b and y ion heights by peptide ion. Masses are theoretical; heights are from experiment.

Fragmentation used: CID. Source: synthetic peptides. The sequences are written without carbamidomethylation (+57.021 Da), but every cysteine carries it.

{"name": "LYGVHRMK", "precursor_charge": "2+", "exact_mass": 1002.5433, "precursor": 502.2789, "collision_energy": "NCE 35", "peakList": [[147.11, 3, "y1"], [277.15, 26, "b2"], [278.15, 8, "y2"], [286.16, 10, "y4²⁺"], [334.18, 26, "b3"], [335.69, 7, "y5²⁺"], [363.71, 3, "b6²⁺"], [364.21, 80, "y6²⁺"], [429.23, 12, "b7²⁺"], [433.24, 7, "b4"], [434.25, 24, "y3"], [445.74, 79, "y7²⁺"], [570.30, 12, "b5"], [571.31, 81, "y4"], [670.38, 11, "y5"], [726.40, 13, "b6"], [727.40, 100, "y6"], [857.45, 20, "b7"], [890.47, 5, "y7"]]}

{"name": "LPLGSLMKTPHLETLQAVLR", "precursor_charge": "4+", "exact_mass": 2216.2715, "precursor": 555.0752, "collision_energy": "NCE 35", "peakList": [[175.12, 5, "y1"], [194.14, 1, "y3²⁺"], [211.14, 7, "b2"], [229.66, 2, "y4²⁺"], [288.20, 15, "y2"], [293.69, 9, "y5²⁺"], [324.23, 4, "b3"], [350.23, 3, "y6²⁺"], [381.25, 1, "b4"], [387.27, 33, "y3"], [392.56, 6, "b11³⁺"], [420.75, 1, "b8²⁺"], [426.25, 1, "y11³⁺"], [430.25, 4, "b12³⁺"], [458.31, 100, "y4"], [459.93, 4, "y12³⁺"], [465.27, 2, "y8²⁺"], [468.28, 23, "b5"], [471.28, 1, "b9²⁺"], [473.27, 20, "b13³⁺"], [502.63, 3, "y13³⁺"], [506.95, 33, "b14³⁺"], [521.82, 4, "y9²⁺"], [544.64, 26, "b15³⁺"], [546.31, 16, "y14³⁺"], [581.37, 13, "b6"], [584.01, 1, "y15³⁺"], [586.37, 66, "y5"], [590.35, 3, "y10²⁺"], [611.01, 23, "b17³⁺"], [632.02, 16, "y17³⁺"], [638.87, 3, "y11²⁺"], [644.03, 5, "b18³⁺"], [644.88, 5, "b12²⁺"], [681.73, 1, "b19³⁺"], [689.40, 5, "y12²⁺"], [699.45, 5, "y6"], [702.07, 41, "y19³⁺"], [709.40, 10, "b13²⁺"], [712.41, 4, "b7"], [753.44, 4, "y13²⁺"], [759.92, 27, "b14²⁺"], [800.50, 10, "y7"], [816.46, 90, "b15²⁺"], [818.96, 5, "y14²⁺"], [840.50, 2, "b8"], [875.51, 1, "y15²⁺"], [880.49, 27, "b16²⁺"], [916.01, 17, "b17²⁺"], [919.02, 1, "y16²⁺"], [929.54, 3, "y8"], [941.55, 1, "b9"], [947.53, 3, "y17²⁺"], [965.55, 3, "b18²⁺"], [1004.07, 1, "y18²⁺"], [1022.09, 1, "b19²⁺"], [1042.63, 1, "y9"], [1052.60, 1, "y19²⁺"], [1175.66, 1, "b11"], [1179.68, 1, "y10"]]}

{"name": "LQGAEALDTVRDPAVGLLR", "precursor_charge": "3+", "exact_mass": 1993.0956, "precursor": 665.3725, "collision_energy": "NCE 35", "peakList": [[201.15, 1, "y3²⁺"], [242.15, 3, "b2"], [279.19, 1, "y5²⁺"], [288.20, 1, "y2"], [299.17, 1, "b3"], [363.24, 1, "y7²⁺"], [370.21, 1, "b4"], [401.29, 1, "y3"], [420.75, 1, "y8²⁺"], [458.31, 1, "y4"], [498.80, 1, "y9²⁺"], [499.25, 1, "b5"], [548.34, 1, "y10²⁺"], [557.38, 1, "y5"], [570.29, 1, "b6"], [598.86, 4, "y11²⁺"], [635.33, 3, "b12²⁺"], [656.37, 9, "y12²⁺"], [683.37, 1, "b7"], [683.85, 1, "b13²⁺"], [712.91, 5, "y13²⁺"], [719.37, 2, "b14²⁺"], [725.47, 4, "y7"], [748.43, 9, "y14²⁺"], [768.90, 1, "b15²⁺"], [797.42, 1, "b16²⁺"], [798.40, 1, "b8"], [812.95, 12, "y15²⁺"], [840.49, 1, "y8"], [848.47, 3, "y16²⁺"], [853.96, 1, "b17²⁺"], [876.98, 100, "y17²⁺"], [899.45, 2, "b9"], [910.50, 2, "b18²⁺"], [941.01, 2, "y18²⁺"], [996.59, 1, "y9"], [998.52, 1, "b10"], [1095.66, 1, "y10"], [1154.62, 1, "b11"], [1196.71, 1, "y11"], [1269.64, 1, "b12"], [1424.82, 1, "y13"]]}

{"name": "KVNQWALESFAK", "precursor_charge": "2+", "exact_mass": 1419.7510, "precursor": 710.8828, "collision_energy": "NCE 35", "peakList": [[218.15, 6, "y2"], [228.17, 4, "b2"], [342.21, 8, "b3"], [365.22, 11, "y3"], [383.21, 1, "y7²⁺"], [420.74, 1, "b7²⁺"], [452.25, 61, "y4"], [470.27, 5, "b4"], [485.26, 2, "b8²⁺"], [528.78, 5, "b9²⁺"], [540.28, 2, "y9²⁺"], [581.29, 31, "y5"], [597.30, 3, "y10²⁺"], [602.31, 3, "b10²⁺"], [637.83, 3, "b11²⁺"], [646.84, 5, "y11²⁺"], [656.35, 15, "b5"], [694.38, 46, "y6"], [727.39, 15, "b6"], [765.41, 74, "y7"], [840.47, 24, "b7"], [951.49, 90, "y8"], [969.52, 46, "b8"], [1056.55, 18, "b9"], [1079.55, 24, "y9"], [1193.59, 100, "y10"], [1203.62, 19, "b10"], [1274.65, 42, "b11"], [1292.66, 64, "y11"]]}

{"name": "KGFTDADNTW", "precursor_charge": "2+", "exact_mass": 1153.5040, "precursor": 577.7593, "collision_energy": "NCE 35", "peakList": [[186.12, 1, "b2"], [205.10, 30, "y1"], [275.14, 1, "b5²⁺"], [306.14, 13, "y2"], [333.19, 2, "b3"], [368.17, 1, "b7²⁺"], [420.19, 3, "y3"], [425.19, 1, "b8²⁺"], [434.24, 3, "b4"], [475.71, 22, "b9²⁺"], [535.21, 3, "y4"], [549.27, 4, "b5"], [606.25, 2, "y5"], [620.30, 8, "b6"], [721.28, 2, "y6"], [735.33, 8, "b7"], [822.33, 2, "y7"], [849.37, 18, "b8"], [950.42, 100, "b9"], [969.39, 1, "y8"], [1026.42, 1, "y9"]]}

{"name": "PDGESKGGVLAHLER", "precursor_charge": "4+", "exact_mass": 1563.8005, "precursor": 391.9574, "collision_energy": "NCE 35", "peakList": [[152.58, 1, "y2²⁺"], [175.12, 4, "y1"], [185.44, 4, "y4³⁺"], [209.12, 1, "y5³⁺"], [209.13, 1, "y3²⁺"], [213.09, 7, "b2"], [270.11, 4, "b3"], [277.66, 1, "y4²⁺"], [279.84, 1, "y7³⁺"], [298.84, 2, "y8³⁺"], [304.16, 6, "y2"], [307.64, 2, "b6²⁺"], [317.85, 2, "y9³⁺"], [336.15, 1, "b7²⁺"], [360.55, 4, "y10³⁺"], [369.72, 16, "y6²⁺"], [383.53, 5, "b12³⁺"], [399.15, 14, "b4"], [414.20, 1, "b9²⁺"], [417.25, 24, "y3"], [419.25, 6, "y7²⁺"], [421.22, 1, "b13³⁺"], [432.57, 1, "y12³⁺"], [464.24, 1, "b14³⁺"], [470.74, 5, "b10²⁺"], [476.27, 81, "y9²⁺"], [486.18, 4, "b5"], [489.92, 100, "y14³⁺"], [506.26, 5, "b11²⁺"], [540.32, 3, "y10²⁺"], [554.30, 12, "y4"], [574.79, 5, "b12²⁺"], [583.84, 5, "y11²⁺"], [614.28, 3, "b6"], [625.34, 9, "y5"], [631.33, 1, "b13²⁺"], [648.36, 1, "y12²⁺"], [671.30, 1, "b7"], [676.87, 1, "y13²⁺"], [695.85, 1, "b14²⁺"], [728.32, 1, "b8"], [734.38, 1, "y14²⁺"], [738.43, 3, "y6"], [827.39, 1, "b9"], [837.49, 1, "y7"], [894.52, 1, "y8"], [940.47, 1, "b10"], [951.54, 1, "y9"], [1011.51, 1, "b11"]]}

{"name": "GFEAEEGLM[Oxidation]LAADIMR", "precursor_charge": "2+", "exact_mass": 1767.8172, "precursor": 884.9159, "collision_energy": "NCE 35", "peakList": [[306.16, 15, "y2"], [334.14, 2, "b3"], [405.18, 3, "b4"], [419.24, 21, "y3"], [468.74, 1, "y8²⁺"], [525.28, 1, "y9²⁺"], [534.22, 84, "b5"], [534.27, 84, "y4"], [553.79, 2, "y10²⁺"], [605.31, 96, "y5"], [618.31, 3, "y11²⁺"], [663.26, 18, "b6"], [676.34, 67, "y6"], [682.83, 5, "y12²⁺"], [718.35, 11, "y13²⁺"], [720.28, 11, "b7"], [782.87, 6, "y14²⁺"], [789.43, 40, "y7"], [833.37, 28, "b8"], [936.46, 52, "y8"], [980.40, 26, "b9"], [1049.55, 17, "y9"], [1093.49, 46, "b10"], [1106.57, 58, "y10"], [1164.52, 78, "b11"], [1235.56, 100, "b12"], [1235.61, 100, "y11"], [1350.59, 17, "b13"], [1364.65, 12, "y12"], [1435.69, 7, "y13"], [1463.67, 26, "b14"], [1564.73, 1, "y14"], [1594.71, 14, "b15"]]}

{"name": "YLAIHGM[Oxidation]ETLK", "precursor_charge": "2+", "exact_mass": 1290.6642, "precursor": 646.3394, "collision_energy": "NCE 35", "peakList": [[260.20, 2, "y2"], [277.15, 34, "b2"], [319.16, 1, "y5²⁺"], [328.18, 1, "b6²⁺"], [347.68, 1, "y6²⁺"], [348.19, 41, "b3"], [361.24, 5, "y3"], [416.21, 26, "y7²⁺"], [461.28, 8, "b4"], [466.22, 1, "b8²⁺"], [472.75, 18, "y8²⁺"], [490.29, 5, "y4"], [508.27, 41, "y9²⁺"], [516.74, 2, "b9²⁺"], [564.81, 13, "y10²⁺"], [573.29, 1, "b10²⁺"], [598.33, 33, "b5"], [637.32, 27, "y5"], [655.36, 2, "b6"], [694.34, 62, "y6"], [802.39, 2, "b7"], [831.40, 100, "y7"], [931.43, 6, "b8"], [944.49, 20, "y8"], [1015.52, 25, "y9"], [1032.48, 4, "b9"], [1128.61, 2, "y10"], [1145.57, 8, "b10"]]}

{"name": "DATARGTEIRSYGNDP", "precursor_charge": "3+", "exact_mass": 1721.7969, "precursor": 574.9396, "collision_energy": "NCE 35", "peakList": [[187.07, 1, "b2"], [231.10, 2, "y2"], [258.13, 1, "b5²⁺"], [288.12, 1, "b3"], [337.17, 1, "b7²⁺"], [345.14, 1, "y3"], [359.16, 1, "b4"], [401.69, 2, "b8²⁺"], [402.16, 2, "y4"], [404.68, 1, "y7²⁺"], [461.22, 1, "y8²⁺"], [515.26, 1, "b5"], [525.75, 1, "y9²⁺"], [536.28, 8, "b10²⁺"], [579.80, 1, "b11²⁺"], [604.78, 1, "y11²⁺"], [652.26, 1, "y6"], [661.33, 6, "b12²⁺"], [673.33, 1, "b7"], [682.83, 1, "y12²⁺"], [689.84, 1, "b13²⁺"], [718.35, 1, "y13²⁺"], [746.86, 12, "b14²⁺"], [768.87, 2, "y14²⁺"], [802.37, 1, "b8"], [804.37, 100, "b15²⁺"], [804.39, 100, "y15²⁺"], [808.36, 1, "y7"], [915.45, 1, "b9"], [921.44, 1, "y8"], [1050.49, 1, "y9"]]}

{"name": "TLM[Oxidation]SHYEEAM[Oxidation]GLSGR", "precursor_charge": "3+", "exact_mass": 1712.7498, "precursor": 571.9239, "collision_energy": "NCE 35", "peakList": [[175.12, 8, "y1"], [215.14, 8, "b2"], [232.14, 6, "y2"], [245.14, 4, "y5²⁺"], [318.66, 49, "y6²⁺"], [319.17, 49, "y3"], [354.18, 17, "y7²⁺"], [362.17, 10, "b3"], [375.17, 6, "b6²⁺"], [418.70, 11, "y8²⁺"], [432.26, 13, "y4"], [449.21, 2, "b4"], [483.22, 10, "y9²⁺"], [489.28, 75, "y5"], [504.21, 27, "b8²⁺"], [539.73, 75, "b9²⁺"], [586.27, 4, "b5"], [613.25, 39, "b10²⁺"], [633.28, 13, "y11²⁺"], [636.31, 41, "y6"], [641.76, 23, "b11²⁺"], [676.80, 15, "y12²⁺"], [698.30, 51, "b12²⁺"], [707.35, 19, "y7"], [741.82, 32, "b13²⁺"], [749.33, 11, "b6"], [750.32, 100, "y13²⁺"], [770.33, 12, "b14²⁺"], [806.86, 5, "y14²⁺"], [836.39, 8, "y8"], [878.37, 17, "b7"], [965.44, 5, "y9"], [1007.41, 12, "b8"], [1078.45, 10, "b9"], [1128.50, 1, "y10"], [1225.49, 1, "b10"], [1282.51, 1, "b11"]]}